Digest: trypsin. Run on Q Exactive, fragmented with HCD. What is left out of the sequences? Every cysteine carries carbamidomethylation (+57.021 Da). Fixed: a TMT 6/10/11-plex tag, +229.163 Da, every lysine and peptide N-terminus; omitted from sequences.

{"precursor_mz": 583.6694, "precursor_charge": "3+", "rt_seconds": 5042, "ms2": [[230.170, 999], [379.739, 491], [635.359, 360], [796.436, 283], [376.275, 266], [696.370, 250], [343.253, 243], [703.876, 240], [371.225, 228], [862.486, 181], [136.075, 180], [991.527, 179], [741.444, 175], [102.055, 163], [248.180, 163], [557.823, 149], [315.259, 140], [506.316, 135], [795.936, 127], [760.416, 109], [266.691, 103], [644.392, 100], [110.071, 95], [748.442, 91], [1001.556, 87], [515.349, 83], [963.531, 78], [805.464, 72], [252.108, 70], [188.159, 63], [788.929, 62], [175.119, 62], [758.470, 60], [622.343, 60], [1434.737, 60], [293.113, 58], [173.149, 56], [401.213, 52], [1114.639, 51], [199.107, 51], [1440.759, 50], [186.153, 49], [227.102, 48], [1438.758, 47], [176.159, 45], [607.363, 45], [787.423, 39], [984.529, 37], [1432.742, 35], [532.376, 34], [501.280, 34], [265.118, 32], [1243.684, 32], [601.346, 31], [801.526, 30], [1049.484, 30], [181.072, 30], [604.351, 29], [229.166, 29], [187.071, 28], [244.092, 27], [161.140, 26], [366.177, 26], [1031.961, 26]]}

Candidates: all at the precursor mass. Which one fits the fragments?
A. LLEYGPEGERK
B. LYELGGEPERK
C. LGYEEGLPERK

B = LYELGGEPERK. Matched b and y fragment ions: 9 for A, 19 for B and 8 for C.

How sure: 99%
Peak labels: 230.17 tag ion, 379.74 y4++, 635.36 b3, 376.28 y1, 343.25 b1, 703.88 y10++, 371.23 y4-NH3++, 862.49 b6, 136.08 immonium Y, 991.53 b7, 741.44 y4-NH3, 102.06 immonium E, 557.82 y8++, 315.26 a1, 506.32 b2, 266.69 y2++, 644.39 y3-NH3, 748.44 b4, 1001.56 y7, 515.35 y2-NH3, 963.53 a7, 805.46 b5, 758.47 y4, 622.34 y9++, 293.11 YE internal, 1114.64 y8, 199.11 EP-CO internal, 227.10 EP internal, 607.36 a3, 984.53 y7-NH3, 532.38 y2, 501.28 y7++, 265.12 YE-CO internal, 1243.68 y9, 187.07 GE internal, 244.09 GGE internal